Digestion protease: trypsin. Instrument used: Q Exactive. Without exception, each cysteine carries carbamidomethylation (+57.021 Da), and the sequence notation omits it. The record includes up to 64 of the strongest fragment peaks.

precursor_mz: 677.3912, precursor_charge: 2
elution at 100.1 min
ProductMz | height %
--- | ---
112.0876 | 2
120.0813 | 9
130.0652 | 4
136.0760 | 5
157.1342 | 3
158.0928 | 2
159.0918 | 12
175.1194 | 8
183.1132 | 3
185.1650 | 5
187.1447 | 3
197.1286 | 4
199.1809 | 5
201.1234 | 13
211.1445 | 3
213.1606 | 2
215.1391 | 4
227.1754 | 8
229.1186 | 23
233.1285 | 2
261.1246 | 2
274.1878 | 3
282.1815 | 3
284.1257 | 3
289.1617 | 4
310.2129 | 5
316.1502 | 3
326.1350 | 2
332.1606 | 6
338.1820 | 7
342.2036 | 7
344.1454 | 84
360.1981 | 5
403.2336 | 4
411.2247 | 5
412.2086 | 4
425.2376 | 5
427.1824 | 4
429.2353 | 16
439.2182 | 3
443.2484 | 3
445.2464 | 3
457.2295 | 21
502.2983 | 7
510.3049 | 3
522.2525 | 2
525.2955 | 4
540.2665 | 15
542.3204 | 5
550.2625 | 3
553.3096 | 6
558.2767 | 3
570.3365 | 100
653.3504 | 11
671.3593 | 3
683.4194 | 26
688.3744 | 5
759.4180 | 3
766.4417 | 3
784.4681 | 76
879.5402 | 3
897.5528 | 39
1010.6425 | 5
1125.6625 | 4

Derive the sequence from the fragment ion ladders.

Taking the precursor at m/z 677.3912 with its charge of 2+, we get a neutral mass of 1352.768 Da.

Reading the y ions from the C-terminus, with water plus a proton (19.018) as the start:
y1 175.1194: +156.1016 = R
y(n) 289.1617: +114.0423 = possibly N, or G + G
y(n) 360.1981: +71.0364 = A
y(n) 570.3365: +210.1384 = a gap that could be L/I + P
y(n) 683.4194: +113.0829 = L/I
y(n) 784.4681: +101.0487 = T
y(n) 897.5528: +113.0847 = L/I
y(n) 1010.6425: +113.0897 = L/I
y(n) 1125.6625: +115.0200 = D
The gap from the last y ion to the whole peptide (MH+) is 228.11, which corresponds to a gap that could be D + L/I, or E + V, or M + P

From a start of one proton (1.007), the b ions read from the N-terminal end:
b2 229.1186: +228.1113 = a gap that could be D + L/I, or E + V, or M + P
b3 344.1454: +115.0268 = D
b4 457.2295: +113.0841 = L/I
b6 671.3593: +214.1298 = a gap that could be L/I + T

Combined: <gap 228.1113>DLLTL<gap 210.1384>A<gap 114.0423>R. These steps give only the mass of each gap. Each L may be isoleucine.

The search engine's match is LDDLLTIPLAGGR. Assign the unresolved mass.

228.1113: LD, 228.111 by calculation
210.1384: PL, 210.137 by calculation
114.0423: GG, 114.043 by calculation
The peptide's calculated mass is 1352.766 Da.

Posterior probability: 99%
Ion assignments: {"112.0876": "Imm-R-NH3", "158.0928": "y1-NH3", "175.1194": "y1", "187.1447": "int(LT-CO)", "197.1286": "int(LT-H2O)", "199.1809": "int(LL-CO)", "201.1234": "a2", "211.1445": "int(IP)", "215.1391": "int(LT)", "227.1754": "int(LL)", "229.1186": "b2", "282.1815": "int(PLA)", "289.1617": "y3", "316.1502": "a3", "326.1350": "b3-H2O", "342.2036": "int(DLL)", "344.1454": "b3", "360.1981": "y4", "429.2353": "a4", "439.2182": "b4-H2O", "443.2484": "int(DLLT)", "457.2295": "b4", "553.3096": "y6-NH3", "570.3365": "y6", "653.3504": "b6-H2O", "671.3593": "b6", "683.4194": "y7", "766.4417": "b7-H2O", "784.4681": "y8", "879.5402": "y9-H2O", "897.5528": "y9", "1010.6425": "y10", "1125.6625": "y11"}